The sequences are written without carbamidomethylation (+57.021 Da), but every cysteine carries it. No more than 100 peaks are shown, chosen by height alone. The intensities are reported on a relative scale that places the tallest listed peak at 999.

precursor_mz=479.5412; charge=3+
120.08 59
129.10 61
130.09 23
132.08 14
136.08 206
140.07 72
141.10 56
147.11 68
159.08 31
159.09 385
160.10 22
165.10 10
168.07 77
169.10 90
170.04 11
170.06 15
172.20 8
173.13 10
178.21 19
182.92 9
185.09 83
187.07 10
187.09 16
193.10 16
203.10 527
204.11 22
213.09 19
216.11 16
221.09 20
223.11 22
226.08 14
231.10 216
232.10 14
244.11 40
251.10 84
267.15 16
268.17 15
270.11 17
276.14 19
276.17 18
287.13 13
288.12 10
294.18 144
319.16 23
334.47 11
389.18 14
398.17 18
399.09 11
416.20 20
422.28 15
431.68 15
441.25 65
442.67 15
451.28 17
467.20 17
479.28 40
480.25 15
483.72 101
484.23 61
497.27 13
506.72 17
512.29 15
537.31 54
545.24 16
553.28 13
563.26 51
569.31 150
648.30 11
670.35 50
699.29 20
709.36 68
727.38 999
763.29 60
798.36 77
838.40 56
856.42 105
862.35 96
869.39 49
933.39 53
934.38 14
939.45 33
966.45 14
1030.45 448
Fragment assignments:
- y1-H2O, 129.10
- y1-NH3, 130.09
- imm. Y, 136.08
- y1, 147.11
- imm. W, 159.09
- imm. W iso1, 160.10
- a2, 193.10
- b2, 221.09
- internal PAV, 268.17
- y3, 319.16
- y7^2, 431.68
- y8^2, 467.20
- y9-H2O^2, 506.72
- y6-CH4SO, 699.29
- y6, 763.29
- y7, 862.35
- y8-CH4SO, 869.39
- y8, 933.39
- y9-CH4SO, 966.45
- y9, 1030.45
Peptide call: YGWPAVCM(+15.99)HGDK
Confidence: 99%
PTMs: oxidation on M8
Theoretical neutral mass: 1435.6013 Da
Matched intensity: 29%
Backbone bonds with an ion: 7 of 11
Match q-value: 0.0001
Measured neutral mass: 1435.602 Da

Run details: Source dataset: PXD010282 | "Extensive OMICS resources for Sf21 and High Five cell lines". Species in the dataset: Spodoptera frugiperda and Trichoplusia ni. Experimental condition: strain: High Five; material: cells; extract: tryptic peptides, high pH reversed-phase prefractionated; method: MaxQuant Andromeda peak list, HCD FTMS. Enzyme: trypsin. Multiply charged fragments may be listed at their singly charged m/z, since the data were charge-deconvoluted.